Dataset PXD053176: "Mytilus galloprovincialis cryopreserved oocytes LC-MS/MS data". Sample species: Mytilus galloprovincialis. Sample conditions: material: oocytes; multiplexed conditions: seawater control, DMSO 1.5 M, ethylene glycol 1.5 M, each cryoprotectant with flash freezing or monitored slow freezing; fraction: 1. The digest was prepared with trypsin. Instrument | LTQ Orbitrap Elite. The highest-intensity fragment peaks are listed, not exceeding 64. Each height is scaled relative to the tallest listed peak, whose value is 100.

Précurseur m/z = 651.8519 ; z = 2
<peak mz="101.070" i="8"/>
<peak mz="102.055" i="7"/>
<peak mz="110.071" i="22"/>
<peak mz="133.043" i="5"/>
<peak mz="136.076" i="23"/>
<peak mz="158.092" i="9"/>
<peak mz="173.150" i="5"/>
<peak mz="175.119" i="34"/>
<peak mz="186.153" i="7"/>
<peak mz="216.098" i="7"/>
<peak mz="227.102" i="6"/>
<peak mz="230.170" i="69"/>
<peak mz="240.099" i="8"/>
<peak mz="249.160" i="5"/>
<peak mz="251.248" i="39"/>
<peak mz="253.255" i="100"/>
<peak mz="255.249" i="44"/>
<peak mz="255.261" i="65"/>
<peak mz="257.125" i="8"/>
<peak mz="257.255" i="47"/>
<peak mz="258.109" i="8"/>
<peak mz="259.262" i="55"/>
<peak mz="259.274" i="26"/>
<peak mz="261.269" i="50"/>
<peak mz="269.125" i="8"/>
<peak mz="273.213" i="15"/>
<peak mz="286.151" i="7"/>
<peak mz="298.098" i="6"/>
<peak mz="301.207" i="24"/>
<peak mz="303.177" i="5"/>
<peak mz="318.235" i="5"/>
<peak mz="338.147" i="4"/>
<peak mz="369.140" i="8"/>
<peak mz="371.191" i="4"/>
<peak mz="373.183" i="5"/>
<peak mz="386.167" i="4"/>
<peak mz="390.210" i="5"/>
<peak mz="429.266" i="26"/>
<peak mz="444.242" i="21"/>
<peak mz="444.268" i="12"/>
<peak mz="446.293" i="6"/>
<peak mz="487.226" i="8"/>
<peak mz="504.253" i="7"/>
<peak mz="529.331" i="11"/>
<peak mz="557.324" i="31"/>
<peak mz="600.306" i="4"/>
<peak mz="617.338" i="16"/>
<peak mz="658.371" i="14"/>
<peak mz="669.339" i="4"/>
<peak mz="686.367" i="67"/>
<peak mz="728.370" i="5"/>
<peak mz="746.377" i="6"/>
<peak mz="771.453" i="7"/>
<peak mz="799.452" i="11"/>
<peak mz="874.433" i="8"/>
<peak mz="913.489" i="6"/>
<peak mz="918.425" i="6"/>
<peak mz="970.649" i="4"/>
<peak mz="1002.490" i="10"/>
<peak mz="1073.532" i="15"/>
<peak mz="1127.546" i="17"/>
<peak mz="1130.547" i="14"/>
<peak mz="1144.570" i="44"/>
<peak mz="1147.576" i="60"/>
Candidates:
#1 (tmt)-AQQELNSQR [secure, 99%]
Monoisotopic mass: 1301.6891 Da; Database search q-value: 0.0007; Protein: Chromodomain-helicase-DNA-binding protein 7 (MGAL_10B074816, A0A8B6G6F0); Location: 572-580; Organism: Mytilus galloprovincialis; Stretches of unproven order: none
Peak annotations:
175.119  y1 +R
303.177  y2 +Q
390.210  y3 +S
504.253  y4 +N
617.338  y5 +L
746.377  y6 +E
874.433  y7 +Q
1002.490  y8 +Q
301.207  b1 +(tmt)-A
429.266  b2 +Q
557.324  b3 +Q
686.367  b4 +E
799.452  b5 +L
913.489  b6 +N
158.092  y1-NH3
286.151  y2-NH3
373.183  y3-NH3
487.226  y4-NH3
600.306  y5-NH3
728.370  y6-H2O
669.339  b4-NH3
273.213  a1
529.331  a3
658.371  a4
771.453  a5
371.191  int(QEL)
386.167  int(QQE)
101.070  Imm-Q
102.055  Imm-E
230.170  cleaved tag